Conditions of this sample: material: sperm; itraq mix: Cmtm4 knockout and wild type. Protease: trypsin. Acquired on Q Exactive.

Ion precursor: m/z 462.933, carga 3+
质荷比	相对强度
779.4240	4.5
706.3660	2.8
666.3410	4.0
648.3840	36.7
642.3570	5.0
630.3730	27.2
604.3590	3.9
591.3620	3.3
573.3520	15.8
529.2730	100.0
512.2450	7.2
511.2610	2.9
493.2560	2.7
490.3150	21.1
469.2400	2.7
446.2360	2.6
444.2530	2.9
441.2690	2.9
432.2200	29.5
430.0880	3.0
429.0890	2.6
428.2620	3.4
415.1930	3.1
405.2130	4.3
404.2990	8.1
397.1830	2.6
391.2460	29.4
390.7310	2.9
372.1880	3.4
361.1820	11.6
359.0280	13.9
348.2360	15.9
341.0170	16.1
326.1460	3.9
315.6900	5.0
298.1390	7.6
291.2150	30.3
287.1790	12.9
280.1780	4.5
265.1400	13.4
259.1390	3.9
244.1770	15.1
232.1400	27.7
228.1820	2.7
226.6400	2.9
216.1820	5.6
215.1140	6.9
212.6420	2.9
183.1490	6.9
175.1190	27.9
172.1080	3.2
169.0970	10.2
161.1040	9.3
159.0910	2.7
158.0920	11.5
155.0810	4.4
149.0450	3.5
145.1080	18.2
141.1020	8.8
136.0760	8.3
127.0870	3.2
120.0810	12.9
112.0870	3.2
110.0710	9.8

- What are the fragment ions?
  [(175.1190, "y1 +R"), (232.1400, "y2 +G"), (361.1820, "y3 +E"), (432.2200, "y4 +A"), (529.2730, "y5 +P"), (265.1400, "y5++"), (642.3570, "y6 +L"), (244.1770, "b1 +(itraq4)-V"), (391.2460, "b2 +F"), (490.3150, "b3 +V"), (591.3620, "b4 +T"), (648.3840, "b5 +G"), (158.0920, "y1-NH3"), (215.1140, "y2-NH3"), (415.1930, "y4-NH3"), (511.2610, "y5-H2O"), (512.2450, "y5-NH3"), (573.3520, "b4-H2O"), (630.3730, "b5-H2O"), (216.1820, "a1"), (127.0870, "int(GP-CO)"), (141.1020, "int(PA-CO)"), (155.0810, "int(GP)"), (169.0970, "int(PA)"), (298.1390, "int(PAE)"), (405.2130, "int(FVTG)"), (112.0870, "immonium R-NH3"), (120.0810, "immonium F"), (145.1080, "tag ion")]

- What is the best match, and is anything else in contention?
  (itraq4)-VFVTGPLPAEGR (very high, 99%)

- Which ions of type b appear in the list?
  b1, b2, b3, b4 and b5.

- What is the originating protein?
  Glyoxylate reductase/hydroxypyruvate reductase (Grhpr, Q91Z53), residues 9 to 20.